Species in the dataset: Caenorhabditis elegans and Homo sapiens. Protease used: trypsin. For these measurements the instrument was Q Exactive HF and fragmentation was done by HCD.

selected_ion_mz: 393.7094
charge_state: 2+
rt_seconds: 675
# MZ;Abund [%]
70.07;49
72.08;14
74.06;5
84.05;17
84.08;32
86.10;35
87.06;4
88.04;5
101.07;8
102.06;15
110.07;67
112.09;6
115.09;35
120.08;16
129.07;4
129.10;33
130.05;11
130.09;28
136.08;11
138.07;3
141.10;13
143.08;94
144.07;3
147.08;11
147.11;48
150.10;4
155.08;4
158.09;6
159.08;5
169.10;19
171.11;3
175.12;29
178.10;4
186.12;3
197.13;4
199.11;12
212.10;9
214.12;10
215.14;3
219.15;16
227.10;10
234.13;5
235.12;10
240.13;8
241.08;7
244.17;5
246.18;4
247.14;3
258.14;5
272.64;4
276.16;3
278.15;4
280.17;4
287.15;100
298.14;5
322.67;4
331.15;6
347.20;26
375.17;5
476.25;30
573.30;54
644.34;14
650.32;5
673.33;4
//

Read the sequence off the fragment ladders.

The precursor is at m/z 393.7094, its charge is 2+, and its neutral mass is 785.404 Da.

y ladder (C-terminus first), start = water + proton (19.018):
y1 175.12: +156.10 = R
y3 347.20: +172.08 = a gap that may be A + T (this step gives no order)
y4 476.25: +129.05 = E
y5 573.30: +97.05 = P
y6 644.34: +71.04 = A
From the last y ion up to MH+: 142.07 = possibly A + A

b-ion series, N-terminus onward, starting at 1.007 (a proton):
b2 143.08: +142.07 = possibly A + A
b3 214.12: +71.04 = A

From these steps alone: {142.07}APE{172.08}R.

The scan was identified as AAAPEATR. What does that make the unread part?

142.07 Da is AA, whose residues add up to 142.074.
172.08 Da is AT, whose residues add up to 172.085.
Calculated mass 785.403 Da; observed 785.404 Da.

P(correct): 99%
Assigned peaks: 175.12 is y1+, 347.20 is y3+, 476.25 is y4+, 573.30 is y5+, 287.15 is y5++, 644.34 is y6+, 322.67 is y6++, 143.08 is b2+, 214.12 is b3+, 158.09 is y1-NH3+, 278.15 is y5-H2O++, 115.09 is a2+, 186.12 is a3+, 141.10 is int AP-CO, 169.10 is int AP, 199.11 is int PE-CO, 227.10 is int PE, 240.13 is int AAP, 298.14 is int APE, 70.07 is P immonium, 74.06 is T immonium, 84.05 is E-H2O immonium, 102.06 is E immonium, 112.09 is R-NH3 immonium